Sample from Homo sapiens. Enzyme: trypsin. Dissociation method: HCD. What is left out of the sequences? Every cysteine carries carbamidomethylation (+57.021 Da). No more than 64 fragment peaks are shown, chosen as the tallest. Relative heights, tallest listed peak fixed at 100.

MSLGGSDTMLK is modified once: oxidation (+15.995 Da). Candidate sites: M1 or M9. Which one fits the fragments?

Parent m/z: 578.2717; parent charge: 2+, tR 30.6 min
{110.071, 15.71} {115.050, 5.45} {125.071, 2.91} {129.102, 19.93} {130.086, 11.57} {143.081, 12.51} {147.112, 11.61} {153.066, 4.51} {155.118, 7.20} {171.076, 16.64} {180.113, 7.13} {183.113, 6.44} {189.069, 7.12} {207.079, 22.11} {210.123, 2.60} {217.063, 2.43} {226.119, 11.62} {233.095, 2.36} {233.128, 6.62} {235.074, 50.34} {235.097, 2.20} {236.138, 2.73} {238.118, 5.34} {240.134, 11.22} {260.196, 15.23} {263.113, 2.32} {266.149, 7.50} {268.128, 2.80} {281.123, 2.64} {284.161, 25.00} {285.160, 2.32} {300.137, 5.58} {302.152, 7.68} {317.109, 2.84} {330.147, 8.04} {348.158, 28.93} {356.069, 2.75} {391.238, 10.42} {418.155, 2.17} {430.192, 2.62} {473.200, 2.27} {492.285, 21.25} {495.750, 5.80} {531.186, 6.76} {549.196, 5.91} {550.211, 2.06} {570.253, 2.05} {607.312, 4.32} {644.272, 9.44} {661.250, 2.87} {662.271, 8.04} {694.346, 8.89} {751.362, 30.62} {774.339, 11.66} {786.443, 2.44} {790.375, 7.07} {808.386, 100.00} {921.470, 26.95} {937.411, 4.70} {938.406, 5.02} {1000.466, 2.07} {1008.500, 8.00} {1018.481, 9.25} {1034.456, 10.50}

Modification site M1, peptide M[+15.9949]SLGGSDTMLK. Ion(s) b2 at 235.074, y7 at 751.362 and y8 at 808.386: match for M1, no match for M9.

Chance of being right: 0.99
Assigned peaks:
- y1, 147.11
- y2, 260.20
- y3, 391.24
- y4, 492.29
- y5, 607.31
- y6, 694.35
- y7, 751.36
- y8, 808.39
- y9, 921.47
- y10, 1008.50
- b2, 235.07
- b3, 348.16
- y1-H2O, 129.10
- y1-NH3, 130.09
- y8-H2O, 790.38
- y10-H2O++, 495.75
- b2-CH4SO, 171.08
- b2-H2O, 217.06
- b3-CH4SO, 284.16
- b3-H2O, 330.15
- a2, 207.08
- int GG, 115.05
- int TM, 233.10
- int GGSD, 317.11